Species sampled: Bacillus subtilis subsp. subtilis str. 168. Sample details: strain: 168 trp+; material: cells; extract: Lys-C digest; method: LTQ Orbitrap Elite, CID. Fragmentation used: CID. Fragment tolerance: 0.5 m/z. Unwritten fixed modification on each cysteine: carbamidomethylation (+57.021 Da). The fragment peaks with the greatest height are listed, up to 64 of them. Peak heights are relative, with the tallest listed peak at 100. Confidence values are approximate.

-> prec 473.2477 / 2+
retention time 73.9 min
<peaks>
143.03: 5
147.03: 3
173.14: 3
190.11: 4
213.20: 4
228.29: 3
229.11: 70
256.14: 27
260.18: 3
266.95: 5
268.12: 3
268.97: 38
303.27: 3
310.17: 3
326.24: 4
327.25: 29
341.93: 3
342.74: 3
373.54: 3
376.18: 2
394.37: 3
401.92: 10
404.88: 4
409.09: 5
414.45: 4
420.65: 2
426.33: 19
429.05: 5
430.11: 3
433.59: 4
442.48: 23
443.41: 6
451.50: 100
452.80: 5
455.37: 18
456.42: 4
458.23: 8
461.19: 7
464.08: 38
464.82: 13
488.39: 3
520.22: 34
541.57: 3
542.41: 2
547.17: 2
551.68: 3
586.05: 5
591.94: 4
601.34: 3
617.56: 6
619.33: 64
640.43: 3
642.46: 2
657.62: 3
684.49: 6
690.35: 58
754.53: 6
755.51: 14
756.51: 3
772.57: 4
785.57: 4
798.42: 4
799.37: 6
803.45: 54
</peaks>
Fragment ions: 143.03 -> b1; 147.03 -> y1; 256.14 -> b2; 327.25 -> b3; 426.33 -> b4; 464.08 -> prec-H2O++; 520.22 -> y4; 601.34 -> y5-H2O; 619.33 -> y5; 690.35 -> y6; 799.37 -> b7; 803.45 -> y7
Sequences that fit:
#1 (+43.01)-VLAVDEEK (80%)
#2 something unlisted (20%)
Precursor neutral mass: 944.481 Da